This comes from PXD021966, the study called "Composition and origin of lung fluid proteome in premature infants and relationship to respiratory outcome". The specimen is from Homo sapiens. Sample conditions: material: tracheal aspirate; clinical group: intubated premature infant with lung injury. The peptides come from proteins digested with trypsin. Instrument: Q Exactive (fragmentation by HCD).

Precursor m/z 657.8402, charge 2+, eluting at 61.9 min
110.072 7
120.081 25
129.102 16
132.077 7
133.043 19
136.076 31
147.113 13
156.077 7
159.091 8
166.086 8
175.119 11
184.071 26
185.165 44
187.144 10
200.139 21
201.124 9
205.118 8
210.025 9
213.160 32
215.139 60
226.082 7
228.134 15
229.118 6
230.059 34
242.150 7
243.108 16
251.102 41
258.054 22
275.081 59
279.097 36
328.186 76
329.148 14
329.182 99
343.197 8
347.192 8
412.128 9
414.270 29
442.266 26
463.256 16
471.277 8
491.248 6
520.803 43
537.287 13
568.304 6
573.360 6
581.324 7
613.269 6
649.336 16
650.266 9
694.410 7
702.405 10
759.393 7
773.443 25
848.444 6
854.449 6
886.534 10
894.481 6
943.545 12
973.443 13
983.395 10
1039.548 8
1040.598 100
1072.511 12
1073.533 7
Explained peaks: 147.113 -> y1, 347.192 -> y3, 573.360 -> y5, 702.405 -> y6, 773.443 -> y7, 943.545 -> y9, 1040.598 -> y10, 520.803 -> y10++, 275.081 -> b2, 129.102 -> y1-H2O, 329.182 -> y3-H2O, 442.266 -> y4-H2O, 258.054 -> b2-NH3, 412.128 -> b4-NH3, 133.043 -> a1, 242.150 -> internal GLA
Peptide call: C[+57.0215]NPGLAELIAEK (high)
Elemental formula: C56H95N15O19S; Precursor error: +0.7 ppm; Matched intensity: 38%; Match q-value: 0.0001; Precursor neutral mass: 1313.666 Da